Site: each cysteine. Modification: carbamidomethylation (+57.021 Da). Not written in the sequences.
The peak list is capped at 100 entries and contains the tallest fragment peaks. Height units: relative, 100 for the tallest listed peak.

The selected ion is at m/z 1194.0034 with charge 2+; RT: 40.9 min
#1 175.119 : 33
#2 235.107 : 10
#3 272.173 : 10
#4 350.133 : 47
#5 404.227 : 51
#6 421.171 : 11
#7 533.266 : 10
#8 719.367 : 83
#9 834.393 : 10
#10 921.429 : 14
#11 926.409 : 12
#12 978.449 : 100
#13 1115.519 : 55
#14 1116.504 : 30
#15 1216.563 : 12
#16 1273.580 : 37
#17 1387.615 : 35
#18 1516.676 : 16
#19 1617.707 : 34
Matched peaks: 175.119 = y1, 235.107 = int(YA), 350.133 = b3, 404.227 = y4, 421.171 = b4, 533.266 = y5, 719.367 = y7, 834.393 = y8, 921.429 = y9, 926.409 = y18(2+), 978.449 = y10, 1115.519 = y11, 1216.563 = y12, 1273.580 = y13, 1387.615 = y14, 1516.676 = y15, 1617.707 = y16
Putative peptide: ADYADSFTENGTHGSDSVESAAR
Certainty: 0.99
Not ruled out: -
Modifications: none; Molecular formula: C97H143N29O42; Bond coverage: 16 of 22; Protein match: Nucleoside diphosphate kinase (ndk, A6TCD7); Location: 105-127; Neutral mass: 2385.992 Da; Order not fixed by the main ion series: A1-Y3, S6-F7, S17-V18, S20-A22

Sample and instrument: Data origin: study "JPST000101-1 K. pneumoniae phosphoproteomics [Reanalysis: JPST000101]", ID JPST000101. Material from Klebsiella pneumoniae was analysed. Sample details: extract: phosphopeptide enrichment. The sample was digested using trypsin. Run on TripleTOF 5600.